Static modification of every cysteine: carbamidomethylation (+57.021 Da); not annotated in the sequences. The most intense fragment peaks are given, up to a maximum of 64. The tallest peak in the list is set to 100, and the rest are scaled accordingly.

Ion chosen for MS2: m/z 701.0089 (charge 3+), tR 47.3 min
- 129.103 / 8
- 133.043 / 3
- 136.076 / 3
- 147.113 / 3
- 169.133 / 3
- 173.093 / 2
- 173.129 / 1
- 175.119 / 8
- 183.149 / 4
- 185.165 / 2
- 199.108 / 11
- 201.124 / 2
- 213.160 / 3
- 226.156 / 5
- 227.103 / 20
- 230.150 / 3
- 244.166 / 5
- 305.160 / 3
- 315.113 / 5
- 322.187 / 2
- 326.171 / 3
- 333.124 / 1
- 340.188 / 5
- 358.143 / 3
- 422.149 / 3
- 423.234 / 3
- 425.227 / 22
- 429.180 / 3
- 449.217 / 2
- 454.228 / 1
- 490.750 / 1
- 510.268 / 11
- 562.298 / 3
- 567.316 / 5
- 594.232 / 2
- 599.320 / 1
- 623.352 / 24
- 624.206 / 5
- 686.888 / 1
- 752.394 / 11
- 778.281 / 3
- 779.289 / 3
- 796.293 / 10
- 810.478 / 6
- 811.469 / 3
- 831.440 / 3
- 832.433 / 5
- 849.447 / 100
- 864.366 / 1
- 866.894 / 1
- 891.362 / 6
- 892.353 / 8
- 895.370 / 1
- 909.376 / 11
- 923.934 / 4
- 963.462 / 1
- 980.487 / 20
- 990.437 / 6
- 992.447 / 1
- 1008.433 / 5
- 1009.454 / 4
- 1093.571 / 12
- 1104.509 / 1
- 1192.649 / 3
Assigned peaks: 175.119 y1 +R | 322.187 y2 +F | 423.234 y3 +T | 510.268 y4 +S | 623.352 y5 +L | 752.394 y6 +E | 849.447 y7 +P | 425.227 y7^2+ | 980.487 y8 +M | 490.750 y8^2+ | 1093.571 y9 +L | 1192.649 y10 +V | 173.093 b2 +AT | 333.124 b3 +C | 594.232 b5 +FN | 796.293 b7 +SD | 909.376 b8 +I | 305.160 y2-17 | 831.440 y7-18 | 963.462 y8-17 | 315.113 b3-18 | 778.281 b7-18 | 891.362 b8-18 | 892.353 b8-17 | 990.437 b9-18 | 1104.509 b10-17 | 173.129 LS-28 internal | 185.165 IV-28 internal | 199.108 PE-28 internal | 201.124 LS internal | 213.160 IV internal | 227.103 PE internal | 340.188 PEL internal | 358.143 MPE internal | 422.149 CFN internal | 133.043 Imm-C(cam)
Candidate: ATCFNSDIVLMPELSTFR, 99%
Theoretical neutral mass: 2100.0020 Da | Share of listed intensity explained: 78% | Protein match: Lengsin (LGSN, Q5TDP6) | Location: 140-157 | Taxon: Homo sapiens | Measured neutral mass: 2100.005 Da | Stretches of unproven order: A1-T2, F4-N5, S6-D7

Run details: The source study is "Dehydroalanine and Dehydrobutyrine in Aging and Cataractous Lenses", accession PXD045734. In terms of species, the sample is from Homo sapiens. Conditions of this sample: material: lens fiber cells; extract: urea-insoluble fraction. Digest: trypsin. Spectra from Q Exactive, fragmentation method HCD.